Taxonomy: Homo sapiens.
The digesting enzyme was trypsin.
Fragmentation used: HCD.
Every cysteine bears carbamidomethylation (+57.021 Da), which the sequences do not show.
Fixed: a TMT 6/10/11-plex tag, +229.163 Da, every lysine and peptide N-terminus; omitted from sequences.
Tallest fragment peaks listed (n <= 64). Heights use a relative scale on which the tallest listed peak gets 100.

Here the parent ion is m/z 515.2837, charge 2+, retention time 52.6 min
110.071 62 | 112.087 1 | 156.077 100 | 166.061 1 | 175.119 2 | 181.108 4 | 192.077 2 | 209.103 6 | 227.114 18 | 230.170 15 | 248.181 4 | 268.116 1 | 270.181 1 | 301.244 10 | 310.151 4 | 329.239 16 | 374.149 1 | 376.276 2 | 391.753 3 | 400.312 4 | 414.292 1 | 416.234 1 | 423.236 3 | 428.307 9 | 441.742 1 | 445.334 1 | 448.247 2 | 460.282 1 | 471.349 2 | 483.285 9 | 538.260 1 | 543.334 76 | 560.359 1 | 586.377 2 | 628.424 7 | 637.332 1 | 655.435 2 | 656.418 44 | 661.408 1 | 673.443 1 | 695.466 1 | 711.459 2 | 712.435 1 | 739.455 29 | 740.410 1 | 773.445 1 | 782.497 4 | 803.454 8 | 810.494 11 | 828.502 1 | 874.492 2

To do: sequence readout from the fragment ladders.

The precursor appears at m/z 515.2837 with charge 2+; its neutral mass is 1028.553 Da.

Start at 19.018 (water plus a proton) and follow the y series from the C-terminus:
y1 156.077: +137.059 = H
y2 227.114: +71.037 = A
y3 374.149: +147.035 = M(+15.99)
How far from the last y ion to MH+? 655.41 = an unread stretch

The b ladder begins at 1.007 (a proton) and is read from the N-terminus:
b1 329.239: +328.232 = V with the terminal +229.16
b2 428.307: +99.068 = V
b3 543.334: +115.027 = D
b4 656.418: +113.084 = L/I
b5 803.454: +147.036 = M(+15.99)
b6 874.492: +71.038 = A
What remains between the final b ion and the whole peptide (MH+, less water)? 137.06 = H

VVDLM[Oxidation]AH is the matched peptide, and its calculated mass is 1028.553 Da. Note that the steps do not separate L from I.

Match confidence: 99%
Annotated peaks:
y1 156.077
y2 227.114
y3 374.149
b1 329.239
b2 428.307
b3 543.334
b4 656.418
b5 803.454
b6 874.492
y2-H2O 209.103
y3-CH4SO 310.151
y4-CH4SO 423.236
y5-CH4SO 538.260
y6-CH4SO 637.332
b5-CH4SO 739.455
b6-CH4SO 810.494
a1 301.244
a2 400.312
a4 628.424
precursor-CH4SO^2 483.285
imm H 110.071
intact tag 230.170